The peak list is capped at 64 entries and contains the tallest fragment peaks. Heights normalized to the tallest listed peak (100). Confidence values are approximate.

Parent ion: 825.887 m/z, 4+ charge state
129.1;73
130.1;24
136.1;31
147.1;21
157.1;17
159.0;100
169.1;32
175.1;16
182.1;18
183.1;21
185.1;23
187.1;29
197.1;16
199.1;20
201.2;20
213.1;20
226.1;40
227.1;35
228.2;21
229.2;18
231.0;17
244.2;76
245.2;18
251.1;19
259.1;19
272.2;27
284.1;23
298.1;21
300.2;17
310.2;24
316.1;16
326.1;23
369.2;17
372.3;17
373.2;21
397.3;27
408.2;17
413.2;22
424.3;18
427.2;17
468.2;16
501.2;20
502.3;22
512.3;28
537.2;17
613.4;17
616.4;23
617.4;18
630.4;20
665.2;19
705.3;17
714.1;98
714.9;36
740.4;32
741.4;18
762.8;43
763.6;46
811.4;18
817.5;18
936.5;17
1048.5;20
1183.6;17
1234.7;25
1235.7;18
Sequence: KVPVPEGLDLDAWINEPPS(ph)DSESEDEKPK 0.50; alternatively KVPVPEGLDLDAWINEPPSDSES(ph)EDEKPK 0.25; alternatively KVPVPEGLDLDAWINEPPSDS(ph)ESEDEKPK 0.25
The doubt is over which residue is modified.
Taxon: Mus musculus
Neutral mass: 3299.519 Da
Annotated peaks (top candidate): 147.1 y1, 244.2 y2, 372.3 y3, 501.2 y4, 616.4 y5, 373.2 y6 2+, 1048.5 y9, 762.8 y13 2+, 1183.6 y20 2+, 424.3 b4, 468.2 b9 2+, 1234.7 b12, 129.1 y1-H2O, 226.1 y2-H2O, 159.0 immonium W, 1235.7 b12 isotope

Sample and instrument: The biological material was derived from Mus musculus. For these measurements the instrument was Orbitrap Fusion Lumos. Fragment tolerance: 0.5 m/z.